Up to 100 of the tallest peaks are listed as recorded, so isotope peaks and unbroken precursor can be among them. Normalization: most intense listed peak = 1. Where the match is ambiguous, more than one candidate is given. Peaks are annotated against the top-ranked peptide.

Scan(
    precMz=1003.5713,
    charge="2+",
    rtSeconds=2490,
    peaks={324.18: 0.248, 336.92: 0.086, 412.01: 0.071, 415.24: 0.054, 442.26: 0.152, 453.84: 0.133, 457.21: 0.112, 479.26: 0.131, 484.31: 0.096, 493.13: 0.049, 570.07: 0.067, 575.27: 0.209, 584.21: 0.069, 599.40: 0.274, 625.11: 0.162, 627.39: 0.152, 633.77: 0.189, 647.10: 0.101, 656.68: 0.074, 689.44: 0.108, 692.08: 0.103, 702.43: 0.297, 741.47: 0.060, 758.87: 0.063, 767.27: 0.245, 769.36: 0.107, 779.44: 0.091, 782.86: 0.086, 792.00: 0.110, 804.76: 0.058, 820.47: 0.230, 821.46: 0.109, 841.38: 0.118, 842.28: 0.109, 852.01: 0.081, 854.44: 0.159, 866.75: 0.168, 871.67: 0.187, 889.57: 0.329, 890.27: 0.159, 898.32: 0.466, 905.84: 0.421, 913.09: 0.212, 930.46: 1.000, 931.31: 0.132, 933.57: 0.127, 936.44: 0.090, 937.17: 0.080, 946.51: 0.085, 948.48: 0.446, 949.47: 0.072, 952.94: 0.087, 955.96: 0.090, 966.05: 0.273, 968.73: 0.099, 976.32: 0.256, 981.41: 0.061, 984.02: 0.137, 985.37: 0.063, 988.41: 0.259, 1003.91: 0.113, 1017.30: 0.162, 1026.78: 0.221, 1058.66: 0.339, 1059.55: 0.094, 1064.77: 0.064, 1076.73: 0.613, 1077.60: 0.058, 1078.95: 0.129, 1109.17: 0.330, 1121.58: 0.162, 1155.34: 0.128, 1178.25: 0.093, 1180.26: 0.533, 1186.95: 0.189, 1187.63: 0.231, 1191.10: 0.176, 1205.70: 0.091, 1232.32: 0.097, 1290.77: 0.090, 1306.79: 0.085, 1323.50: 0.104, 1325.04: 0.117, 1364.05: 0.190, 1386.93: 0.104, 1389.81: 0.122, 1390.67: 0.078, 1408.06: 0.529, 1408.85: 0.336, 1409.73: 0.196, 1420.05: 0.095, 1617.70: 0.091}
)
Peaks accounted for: 930.46: y8 or b8-H2O, 1076.73: b10, 1408.06: b13, 948.48: b8, 1058.66: y10, 599.40: y5, 820.47: b7, 1186.95: y11, 1389.81: b13-H2O, 821.46: b7 M+1, 484.31: y4-H2O, 1306.79: y12-NH3, 949.47: b8 M+1, 570.07: b5, 1077.60: b10 M+1
First choice: VVNQELHKGAPYAPLLEK (90%)
PTMs: none
Chemical formula: C92H148N24O26
Calculated monoisotopic mass: 2005.0997 Da
Error: +14.1 ppm
Share of listed intensity explained: 27%
Backbone bonds with an ion: 5 of 17
Stretches of unproven order: V1-E5, L6-H7, G9-A10, P11-A13, P14-K18

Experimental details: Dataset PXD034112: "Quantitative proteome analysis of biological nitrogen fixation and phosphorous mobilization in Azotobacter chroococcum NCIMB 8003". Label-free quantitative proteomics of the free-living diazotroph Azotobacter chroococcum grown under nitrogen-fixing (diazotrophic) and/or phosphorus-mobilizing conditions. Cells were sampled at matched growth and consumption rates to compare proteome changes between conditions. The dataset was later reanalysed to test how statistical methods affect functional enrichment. Experimental condition: organism: Azotobacter chroococcum; strain: NCIMB 8003; material: cells. Digestion protease: trypsin. Instrument: Orbitrap Fusion; fragmentation: CID. Fragment tolerance: 0.5 m/z.